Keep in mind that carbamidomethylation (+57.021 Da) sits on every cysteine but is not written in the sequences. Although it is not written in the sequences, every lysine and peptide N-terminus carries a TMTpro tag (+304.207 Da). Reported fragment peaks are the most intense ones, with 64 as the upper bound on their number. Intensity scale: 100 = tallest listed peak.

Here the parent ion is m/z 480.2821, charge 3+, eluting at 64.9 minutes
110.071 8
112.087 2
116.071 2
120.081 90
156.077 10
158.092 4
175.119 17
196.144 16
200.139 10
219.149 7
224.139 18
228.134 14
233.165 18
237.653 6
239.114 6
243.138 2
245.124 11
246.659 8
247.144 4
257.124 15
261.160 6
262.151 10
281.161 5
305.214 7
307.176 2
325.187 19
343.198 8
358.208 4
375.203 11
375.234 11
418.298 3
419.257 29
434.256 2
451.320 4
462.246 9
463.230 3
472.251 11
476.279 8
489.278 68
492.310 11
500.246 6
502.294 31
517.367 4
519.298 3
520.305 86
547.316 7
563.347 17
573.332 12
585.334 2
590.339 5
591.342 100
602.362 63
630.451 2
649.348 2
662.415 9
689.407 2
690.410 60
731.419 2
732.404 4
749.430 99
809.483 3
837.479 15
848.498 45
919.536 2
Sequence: NTAVFINISR 99%
Chemical formula: C58[13C]7H108N16[15N]2O18 | Precursor error: -1.4 ppm | Share of listed intensity explained: 83% | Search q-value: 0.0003 | Protein match: Glyoxylate reductase/hydroxypyruvate reductase (Grhpr, A0A8J8XIM5) | Position in protein: 280-289 | Organism: Rattus norvegicus
Ion assignments: 591.342 [b3], 749.430 [y6], 120.081 [Imm-F], 520.305 [b2], 489.278 [y4], 602.362 [y5], 690.410 [b4], 848.498 [y7], 502.294 [b2-H2O], 419.257 [b1], 233.165 [FI-CO internal], 175.119 [y1], 563.347 [a3], 837.479 [b5], 228.134 [IN internal], 573.332 [b3-H2O], 492.310 [a2], 472.251 [y4-NH3], 375.203 [FIN internal], 375.234 [y3], 245.124 [y2-NH3], 200.139 [IN-CO internal], 262.151 [y2], 662.415 [a4], 305.214 [tag ion], 219.149 [VF-CO internal], 261.160 [FI internal], 247.144 [VF internal], 158.092 [y1-NH3], 732.404 [y6-NH3], 358.208 [y3-NH3], 809.483 [a5], 731.419 [y6-H2O], 112.087 [Imm-R-NH3], 585.334 [y5-NH3], 919.536 [y8]

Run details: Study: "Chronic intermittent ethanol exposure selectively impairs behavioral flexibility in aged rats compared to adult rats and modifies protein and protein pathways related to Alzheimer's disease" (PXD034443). Origin (species): Rattus norvegicus. Experimental condition: material: hippocampus; time: aged (70 weeks old at start); tmt mix: ethanol gavage and water gavage rats; fraction: 12. Digested with trypsin. Run on Q Exactive HF.